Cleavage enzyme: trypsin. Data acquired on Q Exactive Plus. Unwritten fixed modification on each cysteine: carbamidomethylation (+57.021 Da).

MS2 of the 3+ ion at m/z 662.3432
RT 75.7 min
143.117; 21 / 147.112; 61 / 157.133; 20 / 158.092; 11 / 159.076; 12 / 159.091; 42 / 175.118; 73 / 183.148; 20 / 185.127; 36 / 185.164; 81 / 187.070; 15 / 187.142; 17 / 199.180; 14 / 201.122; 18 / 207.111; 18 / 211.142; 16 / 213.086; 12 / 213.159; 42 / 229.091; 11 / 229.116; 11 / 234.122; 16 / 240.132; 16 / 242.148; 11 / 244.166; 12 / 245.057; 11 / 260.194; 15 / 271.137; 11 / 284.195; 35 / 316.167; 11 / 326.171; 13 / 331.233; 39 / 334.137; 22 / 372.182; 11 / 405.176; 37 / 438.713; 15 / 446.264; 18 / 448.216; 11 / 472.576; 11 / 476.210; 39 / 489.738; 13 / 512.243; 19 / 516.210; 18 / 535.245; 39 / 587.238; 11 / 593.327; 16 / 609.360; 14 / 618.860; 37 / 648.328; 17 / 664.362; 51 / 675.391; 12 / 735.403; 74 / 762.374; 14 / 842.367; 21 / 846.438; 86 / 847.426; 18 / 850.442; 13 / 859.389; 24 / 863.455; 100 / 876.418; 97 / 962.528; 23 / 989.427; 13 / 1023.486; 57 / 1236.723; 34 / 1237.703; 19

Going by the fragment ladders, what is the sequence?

A precursor at m/z 662.3432 with charge 3+ means a neutral mass of 1984.008 Da.

y ladder (C-terminus first), start = water + proton (19.018):
y1 147.112: +128.094 = K
y2 260.194: +113.082 = L/I
y3 331.233: +71.039 = A
y4 446.264: +115.031 = D
y5 593.327: +147.063 = F
y6 664.362: +71.035 = A
y7 735.403: +71.041 = A
y8 863.455: +128.052 = Q
y9 962.528: +99.073 = V
From the last y ion to the intact peptide (MH+): 1022.49 = an open gap

b ladder, starting at 1.007 for a proton, read from the N-terminus:
b? 372.182: +371.175 = an open gap
b? 535.245: +163.063 = Y
b? 648.328: +113.083 = L/I
b? 762.374: +114.046 = N
b? 876.418: +114.044 = N
b? 1023.486: +147.068 = F

Partial sequence: <371.175>YLNNFVQAAFDALK. I and L are not distinguished.

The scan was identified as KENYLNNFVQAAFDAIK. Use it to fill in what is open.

Gap 371.175 -> KEN (371.180)
The peptide's calculated mass is 1984.005 Da.

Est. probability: 99%
Fragment annotation:
  863.455 y8
  876.418 b7
  846.438 y8-NH3
  735.403 y7
  147.112 y1
  1023.486 b8
  664.362 y6
  331.233 y3
  535.245 b4
  405.176 internal-AAFD
  185.127 internal-AI
  859.389 b7-NH3
  962.528 y9
  334.137 internal-AFD
  157.133 internal-AI-CO
  512.243 b8++
  446.264 y4
  648.328 b5
  240.132 b2-H2O
  593.327 y5
  260.194 y2
  438.713 b7++
  187.070 internal-DA
  762.374 b6
  159.076 internal-DA-CO
  372.182 b3
  271.137 internal-QAA
  229.091 internal-NN